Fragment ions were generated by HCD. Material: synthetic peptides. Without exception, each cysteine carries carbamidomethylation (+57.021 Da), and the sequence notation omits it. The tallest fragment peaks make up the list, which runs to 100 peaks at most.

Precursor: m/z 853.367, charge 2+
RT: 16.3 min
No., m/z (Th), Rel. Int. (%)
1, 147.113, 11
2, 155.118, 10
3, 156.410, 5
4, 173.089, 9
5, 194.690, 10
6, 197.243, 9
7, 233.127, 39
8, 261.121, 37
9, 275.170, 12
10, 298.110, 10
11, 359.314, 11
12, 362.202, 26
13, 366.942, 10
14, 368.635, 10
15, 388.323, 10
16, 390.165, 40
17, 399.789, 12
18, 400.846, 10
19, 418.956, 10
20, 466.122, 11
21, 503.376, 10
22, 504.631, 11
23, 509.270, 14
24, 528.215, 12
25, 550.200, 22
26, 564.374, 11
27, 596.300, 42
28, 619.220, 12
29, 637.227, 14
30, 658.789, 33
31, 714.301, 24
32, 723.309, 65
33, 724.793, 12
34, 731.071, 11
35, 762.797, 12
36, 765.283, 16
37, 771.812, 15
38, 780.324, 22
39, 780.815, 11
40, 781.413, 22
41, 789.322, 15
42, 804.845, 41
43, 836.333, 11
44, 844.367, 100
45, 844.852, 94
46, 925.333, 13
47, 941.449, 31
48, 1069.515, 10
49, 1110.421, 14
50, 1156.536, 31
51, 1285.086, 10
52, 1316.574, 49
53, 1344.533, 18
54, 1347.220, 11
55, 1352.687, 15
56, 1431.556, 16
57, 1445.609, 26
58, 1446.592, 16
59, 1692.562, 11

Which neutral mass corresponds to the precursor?
1704.719 Da, which is the difference m/z − 1.00728 multiplied by 2.

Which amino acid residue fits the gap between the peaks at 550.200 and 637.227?
The peaks are 87.027 apart, matching serine (S) with residue mass 87.032.

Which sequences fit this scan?
PYECSQCGKSFSQK
Probability: 99%
Close rivals: none in contention

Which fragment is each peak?
prec-H2O^2 at 844.37, prec-NH3^2 at 844.85, y12^2 at 723.31, y11 at 1316.57, y5 at 596.30, y13^2 at 804.85, b3 at 390.17, a2 at 233.13, b2 at 261.12, y11^2 at 658.79, y10 at 1156.54, y8 at 941.45, y12 at 1445.61, y3 at 362.20, y12-H2O^2 at 714.30, b13^2 at 780.32, b4 at 550.20, y7 at 781.41, b11 at 1344.53, b12 at 1431.56, b6 at 765.28, b13-NH3^2 at 771.81, y4 at 509.27, b5 at 637.23, b9 at 1110.42, b7 at 925.33, y2 at 275.17, b5-H2O at 619.22, y1 at 147.11, y9 at 1069.52

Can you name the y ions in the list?
y1, y2, y3, y4, y5, y7, y8, y9, y10, y11, y12 and y13.

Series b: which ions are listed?
b2, b3, b4, b5, b6, b7, b9, b11, b12 and b13.

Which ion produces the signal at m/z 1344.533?
It is b11 at m/z 1344.533: the first 11 residues (PYECSQCGKSF), charge 1+.